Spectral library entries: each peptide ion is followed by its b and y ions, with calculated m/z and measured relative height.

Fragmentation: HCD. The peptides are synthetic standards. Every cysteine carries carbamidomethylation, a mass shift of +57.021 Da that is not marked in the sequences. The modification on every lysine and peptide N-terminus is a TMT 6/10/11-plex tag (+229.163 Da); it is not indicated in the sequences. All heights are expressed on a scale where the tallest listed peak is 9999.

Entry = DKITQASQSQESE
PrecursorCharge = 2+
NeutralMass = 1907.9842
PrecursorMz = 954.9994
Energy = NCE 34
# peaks
- 148.060/1899 = y1
- 235.092/2600 = y2
- 345.197/9501 = b1
- 364.135/900 = y3
- 492.194/500 = y4
- 558.345/7402 = b6²⁺
- 601.861/5600 = b7²⁺
- 665.890/9999 = b8²⁺
- 702.455/3401 = b2
- 709.406/8598 = b9²⁺
- 773.435/5400 = b10²⁺
- 815.539/3899 = b3
- 837.957/7299 = b11²⁺
- 881.473/1100 = b12²⁺
- 916.587/2199 = b4
- 1044.645/4599 = b5
- 1115.682/3798 = b6
- 1202.714/2400 = b7
- 1330.773/2199 = b8
//

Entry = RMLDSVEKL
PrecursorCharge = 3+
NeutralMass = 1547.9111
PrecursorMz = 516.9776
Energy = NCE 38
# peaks
- 132.102/200 = y1
- 193.639/200 = b1²⁺
- 259.160/100 = b2²⁺
- 315.702/200 = b3²⁺
- 373.215/5600 = b4²⁺
- 386.271/200 = b1
- 416.731/900 = b5²⁺
- 466.265/300 = b6²⁺
- 489.360/1400 = y2
- 517.312/9999 = b2
- 530.787/900 = b7²⁺
- 618.402/1700 = y3
- 709.416/100 = b8²⁺
- 717.471/400 = y4
- 745.423/400 = b4
- 804.503/1500 = y5
- 832.455/200 = b5
- 919.530/100 = y6
- 931.523/100 = b6
- 1060.566/200 = b7
//

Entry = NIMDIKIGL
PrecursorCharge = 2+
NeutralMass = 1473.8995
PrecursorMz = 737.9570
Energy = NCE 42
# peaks
- 132.102/300 = y1
- 189.123/800 = y2
- 344.213/7299 = b1
- 457.297/3300 = b2
- 566.354/800 = y8²⁺
- 587.357/2199 = b6²⁺
- 588.338/1700 = b3
- 643.899/500 = b7²⁺
- 659.465/2500 = y4
- 672.410/500 = b8²⁺
- 703.365/9999 = b4
- 772.549/1800 = y5
- 816.449/1999 = b5
- 887.576/800 = y6
- 1018.617/1700 = y7
- 1131.701/600 = y8
//

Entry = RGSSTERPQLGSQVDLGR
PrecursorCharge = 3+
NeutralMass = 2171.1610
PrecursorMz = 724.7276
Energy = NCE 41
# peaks
- 175.119/4799 = y1
- 232.140/700 = y2
- 280.164/200 = y5²⁺
- 345.224/9999 = y3
- 359.706/100 = b5²⁺
- 386.271/800 = b1
- 424.227/500 = b6²⁺
- 460.251/700 = y4
- 502.278/600 = b7²⁺
- 550.804/500 = b8²⁺
- 559.320/400 = y5
- 585.317/400 = y11²⁺
- 614.833/300 = b9²⁺
- 663.368/300 = y12²⁺
- 687.378/400 = y6
- 743.402/800 = b12²⁺
- 774.410/500 = y7
- 778.413/100 = y14²⁺
- 807.431/1000 = b13²⁺
- 831.432/2400 = y8
- 847.447/1200 = b6
- 856.966/500 = b14²⁺
- 893.956/600 = y17²⁺
- 914.479/3200 = b15²⁺
- 944.516/1200 = y9
- 999.532/600 = b17²⁺
- 1072.575/300 = y10
- 1169.627/1899 = y11
//